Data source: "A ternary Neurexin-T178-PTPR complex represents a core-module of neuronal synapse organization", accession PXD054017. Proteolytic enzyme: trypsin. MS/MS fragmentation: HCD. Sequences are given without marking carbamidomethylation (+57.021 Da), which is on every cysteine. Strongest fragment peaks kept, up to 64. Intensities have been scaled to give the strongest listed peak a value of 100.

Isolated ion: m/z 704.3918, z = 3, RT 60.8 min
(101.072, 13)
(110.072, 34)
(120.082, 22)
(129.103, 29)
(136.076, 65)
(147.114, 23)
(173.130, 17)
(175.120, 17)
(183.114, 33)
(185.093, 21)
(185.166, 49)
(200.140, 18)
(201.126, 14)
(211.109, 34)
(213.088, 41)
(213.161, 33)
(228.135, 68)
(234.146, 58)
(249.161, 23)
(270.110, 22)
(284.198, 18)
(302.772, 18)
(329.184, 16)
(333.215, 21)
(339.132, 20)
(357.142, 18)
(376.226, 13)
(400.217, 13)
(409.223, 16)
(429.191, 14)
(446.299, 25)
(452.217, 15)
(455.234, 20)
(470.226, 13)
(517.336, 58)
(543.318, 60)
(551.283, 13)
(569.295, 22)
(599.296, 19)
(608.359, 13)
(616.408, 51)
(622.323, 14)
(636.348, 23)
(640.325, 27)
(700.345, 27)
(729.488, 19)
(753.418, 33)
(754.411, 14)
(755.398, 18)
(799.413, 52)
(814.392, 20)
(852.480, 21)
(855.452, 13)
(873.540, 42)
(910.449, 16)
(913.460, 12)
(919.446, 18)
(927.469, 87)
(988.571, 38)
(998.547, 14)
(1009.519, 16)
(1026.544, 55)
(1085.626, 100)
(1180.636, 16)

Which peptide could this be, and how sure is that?
  LNTVAHYQVPDGSLVALVSK (confidence 99%)

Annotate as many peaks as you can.
101.072 is imm. Q | 110.072 is imm. H | 129.103 is y1-H2O | 136.076 is imm. Y | 147.114 is y1 | 173.130 is TV-CO internal | 183.114 is TV-H2O internal | 185.093 is PD-CO internal | 185.166 is LV-CO internal | 200.140 is a2 | 201.126 is TV internal | 211.109 is b2-NH3 | 213.088 is PD internal | 213.161 is LV internal | 228.135 is b2 | 234.146 is y2 | 270.110 is PDG internal | 284.198 is LVA internal | 329.184 is b3 | 333.215 is y3 | 357.142 is PDGS internal | 409.223 is TVAH internal | 429.191 is HYQ internal | 446.299 is y4 | 455.234 is b8-H2O^2 | 470.226 is PDGSL internal | 517.336 is y5 | 543.318 is y11^2 | 569.295 is PDGSLV internal | 616.408 is y6 | 636.348 is b6 | 729.488 is y7 | 799.413 is b7 | 873.540 is y9 | 910.449 is b8-NH3 | 927.469 is b8 | 988.571 is y10 | 998.547 is a9 | 1009.519 is b9-NH3 | 1026.544 is b9 | 1085.626 is y11